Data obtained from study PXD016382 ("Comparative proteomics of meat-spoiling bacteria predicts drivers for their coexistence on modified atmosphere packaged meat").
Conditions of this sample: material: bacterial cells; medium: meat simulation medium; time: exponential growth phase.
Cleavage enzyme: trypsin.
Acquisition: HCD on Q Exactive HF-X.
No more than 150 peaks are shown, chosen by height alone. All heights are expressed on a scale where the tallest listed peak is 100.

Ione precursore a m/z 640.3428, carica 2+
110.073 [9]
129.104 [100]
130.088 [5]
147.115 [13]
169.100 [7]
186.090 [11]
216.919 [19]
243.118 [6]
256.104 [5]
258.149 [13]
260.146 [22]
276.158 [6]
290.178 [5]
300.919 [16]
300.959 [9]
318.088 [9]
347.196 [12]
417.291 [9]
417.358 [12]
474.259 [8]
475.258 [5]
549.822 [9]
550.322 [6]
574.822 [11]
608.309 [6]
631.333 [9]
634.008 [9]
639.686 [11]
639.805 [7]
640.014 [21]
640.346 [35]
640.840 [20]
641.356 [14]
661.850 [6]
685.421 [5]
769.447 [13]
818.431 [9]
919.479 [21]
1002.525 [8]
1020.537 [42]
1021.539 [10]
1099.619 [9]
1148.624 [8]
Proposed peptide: MKTTTEQIAEK
Estimated probability: 99%
Not ruled out: n/a
Modified residues: none
Chemical formula: C53H94N14O20S
Mass error: +17.3 ppm
Bond coverage: 7 of 10
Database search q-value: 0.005
Source protein: Helix-turn-helix transcriptional regulator (C122C_0204, A0A9Q3XTN0)
Residues: 1-11
Measured neutral mass: 1278.671 Da
Order not shown by the fragments: T5-I8
Assigned peaks: y1-H2O at 129.104, y1-NH3 at 130.088, y1 at 147.115, b2-NH3 at 243.118, y2-H2O at 258.149, b2 at 260.146, y2 at 276.158, y3 at 347.196, y10^2+ at 574.822, parent-H2O^2+ at 631.333, y7 at 818.431, y8 at 919.479, y9-H2O at 1002.525, y9 at 1020.537, y9 M+1 at 1021.539, y10 at 1148.624